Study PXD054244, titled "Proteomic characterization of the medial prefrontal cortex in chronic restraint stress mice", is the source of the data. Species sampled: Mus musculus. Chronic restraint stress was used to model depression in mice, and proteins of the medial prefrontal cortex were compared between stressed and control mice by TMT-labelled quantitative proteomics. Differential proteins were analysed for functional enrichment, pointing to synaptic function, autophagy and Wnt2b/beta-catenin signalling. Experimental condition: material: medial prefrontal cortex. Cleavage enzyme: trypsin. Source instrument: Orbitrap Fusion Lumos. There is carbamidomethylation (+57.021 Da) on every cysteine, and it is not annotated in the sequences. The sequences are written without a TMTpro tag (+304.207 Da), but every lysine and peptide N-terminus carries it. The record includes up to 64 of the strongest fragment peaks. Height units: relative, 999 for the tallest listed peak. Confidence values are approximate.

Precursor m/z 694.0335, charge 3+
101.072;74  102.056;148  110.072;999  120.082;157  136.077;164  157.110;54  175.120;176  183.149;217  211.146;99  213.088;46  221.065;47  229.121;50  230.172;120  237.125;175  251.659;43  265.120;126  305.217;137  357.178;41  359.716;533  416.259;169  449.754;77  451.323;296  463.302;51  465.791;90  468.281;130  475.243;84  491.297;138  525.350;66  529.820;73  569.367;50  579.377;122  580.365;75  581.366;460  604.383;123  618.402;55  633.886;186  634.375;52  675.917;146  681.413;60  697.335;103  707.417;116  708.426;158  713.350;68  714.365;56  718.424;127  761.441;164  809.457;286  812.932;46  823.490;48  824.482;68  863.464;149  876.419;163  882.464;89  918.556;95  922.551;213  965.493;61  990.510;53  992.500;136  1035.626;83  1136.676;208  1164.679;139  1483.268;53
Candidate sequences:
1. WLSGDEVIYTHWNR [90%]
Molecular formula: C90[13C]7H139N23[15N]2O26 | Mass error: +13.8 ppm | Intensity explained: 31% | From protein: C-type mannose receptor 2 (Mrc2, Q64449) | Position in protein: 594-607 | Species: Mus musculus | Precursor neutral mass: 2079.079 Da
Identified fragments: imm. H 110.072, y1 175.120, imm. Y 136.077, y6 876.419, b5 863.464, imm. E 102.056, b1 491.297, intact tag 305.217, b6 992.500, b2 604.383, y3 475.243, y5 713.350, y1-18 157.110, a1 463.302, y5^2 357.178